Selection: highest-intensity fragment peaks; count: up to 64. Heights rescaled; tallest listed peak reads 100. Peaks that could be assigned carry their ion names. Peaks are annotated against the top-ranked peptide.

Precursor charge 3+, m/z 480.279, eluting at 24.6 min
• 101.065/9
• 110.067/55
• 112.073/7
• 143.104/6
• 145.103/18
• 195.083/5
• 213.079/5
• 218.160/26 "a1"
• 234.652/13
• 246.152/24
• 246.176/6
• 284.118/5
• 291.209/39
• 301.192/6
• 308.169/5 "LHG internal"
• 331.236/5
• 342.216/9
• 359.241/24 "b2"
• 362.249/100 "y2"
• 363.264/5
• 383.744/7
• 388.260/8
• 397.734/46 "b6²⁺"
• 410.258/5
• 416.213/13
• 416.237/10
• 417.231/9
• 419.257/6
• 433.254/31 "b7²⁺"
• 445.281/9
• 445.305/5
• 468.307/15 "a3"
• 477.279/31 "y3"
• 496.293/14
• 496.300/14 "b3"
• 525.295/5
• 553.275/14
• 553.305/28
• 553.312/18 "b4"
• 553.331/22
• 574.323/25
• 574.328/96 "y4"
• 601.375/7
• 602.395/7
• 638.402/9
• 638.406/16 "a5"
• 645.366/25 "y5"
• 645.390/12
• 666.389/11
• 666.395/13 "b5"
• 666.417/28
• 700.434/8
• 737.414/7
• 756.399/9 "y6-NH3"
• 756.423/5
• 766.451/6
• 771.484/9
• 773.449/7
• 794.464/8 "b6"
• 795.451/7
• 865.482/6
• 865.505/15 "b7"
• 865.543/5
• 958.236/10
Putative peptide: [+144.1021]-TLHGLQAPDAK[+144.1021]
ID confidence: firm, 99%
Not ruled out: none
Cleavages seen: 8 of 10 | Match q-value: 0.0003 | Protein match: ATPase 11, plasma membrane-type (AHA11, Q9LV11) | Position in protein: 889-899 | Taxon: Arabidopsis thaliana | Observed mass: 1437.815 Da

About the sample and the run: Organism(s): Arabidopsis thaliana. Root membrane proteins were digested with trypsin, labelled with iTRAQ 4-plex and fractionated by SCX. LC-MS/MS ran on a Waters Q-TOF Premier (replicate 1) or an AB SCIEX TripleTOF 5600 (replicates 2 and 3). Experimental condition: material: root; fraction: SCX fraction 48. The digest was prepared with trypsin. MS instrument: TripleTOF 5600.